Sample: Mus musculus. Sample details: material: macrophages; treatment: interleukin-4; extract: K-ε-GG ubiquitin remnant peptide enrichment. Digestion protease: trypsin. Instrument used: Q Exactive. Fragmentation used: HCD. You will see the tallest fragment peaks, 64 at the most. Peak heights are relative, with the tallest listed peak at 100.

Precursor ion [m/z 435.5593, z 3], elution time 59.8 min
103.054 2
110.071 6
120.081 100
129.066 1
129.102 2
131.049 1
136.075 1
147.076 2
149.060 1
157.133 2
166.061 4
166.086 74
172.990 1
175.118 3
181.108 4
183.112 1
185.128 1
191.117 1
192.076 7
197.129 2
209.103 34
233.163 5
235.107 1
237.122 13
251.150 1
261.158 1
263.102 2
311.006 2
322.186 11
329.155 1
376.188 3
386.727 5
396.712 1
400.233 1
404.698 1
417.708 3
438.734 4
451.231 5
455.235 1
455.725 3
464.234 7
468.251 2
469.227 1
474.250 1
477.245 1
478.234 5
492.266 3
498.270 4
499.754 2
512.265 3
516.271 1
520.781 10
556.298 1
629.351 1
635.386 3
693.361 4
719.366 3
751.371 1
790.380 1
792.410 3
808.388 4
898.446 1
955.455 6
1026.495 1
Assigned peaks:
166.09	y(1)
237.12	y(2)
209.10	b(2)
322.19	b(3)
451.23	b(4)
693.36	b(5)
808.39	b(6)
404.70	b(6)^2+
955.46	b(7)
478.23	b(7)^2+
790.38	b(6)-H2O
469.23	b(7)-H2O^2+
181.11	a(2)
157.13	int IA-CO
185.13	int IA
233.16	int FI-CO
235.11	int DF-CO
251.15	int HI
261.16	int FI
263.10	int DF
376.19	int DFI
110.07	imm. H
120.08	imm. F
Sequence: AHIEK[+114.0429]DFIAF
P(correct): 99%
Modifications: a diglycine remnant of ubiquitin on K5; Chemical formula: C61H89N15O17; Mass error: -0.0 ppm; Share of listed intensity explained: 73%; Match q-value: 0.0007; Protein: Caspase-1 (Casp1, P29452); Residues: 319-328; Species: Mus musculus; Observed mass: 1303.656 Da; Termini: one end was not made by the enzyme; Order not shown by the fragments: A1-H2